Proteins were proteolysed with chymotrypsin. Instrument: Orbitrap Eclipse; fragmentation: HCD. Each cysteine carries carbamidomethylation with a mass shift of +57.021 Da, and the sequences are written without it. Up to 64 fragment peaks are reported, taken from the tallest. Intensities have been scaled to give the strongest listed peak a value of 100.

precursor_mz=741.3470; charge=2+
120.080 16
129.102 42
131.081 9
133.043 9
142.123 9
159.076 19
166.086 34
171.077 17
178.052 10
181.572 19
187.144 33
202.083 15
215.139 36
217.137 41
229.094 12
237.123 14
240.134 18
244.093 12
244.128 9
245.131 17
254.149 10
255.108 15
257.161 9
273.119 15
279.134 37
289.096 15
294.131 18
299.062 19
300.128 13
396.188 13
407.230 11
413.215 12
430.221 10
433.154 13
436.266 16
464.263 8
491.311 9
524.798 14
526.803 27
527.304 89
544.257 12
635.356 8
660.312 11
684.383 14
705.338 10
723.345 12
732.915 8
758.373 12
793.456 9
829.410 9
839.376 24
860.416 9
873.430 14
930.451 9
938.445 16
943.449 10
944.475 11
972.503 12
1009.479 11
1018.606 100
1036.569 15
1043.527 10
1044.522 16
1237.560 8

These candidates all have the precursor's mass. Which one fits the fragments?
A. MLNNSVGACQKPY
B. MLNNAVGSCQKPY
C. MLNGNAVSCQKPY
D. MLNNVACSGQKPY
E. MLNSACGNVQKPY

Select B (MLNNAVGSCQKPY).

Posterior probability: 99%
Annotated peaks:
m/z 279.13: y2
m/z 407.23: y3
m/z 839.38: y7
m/z 938.45: y8
m/z 1009.48: y9
m/z 1237.56: y11
m/z 245.13: b2
m/z 544.26: b5
m/z 217.14: a2
m/z 133.04: imm. C(cam)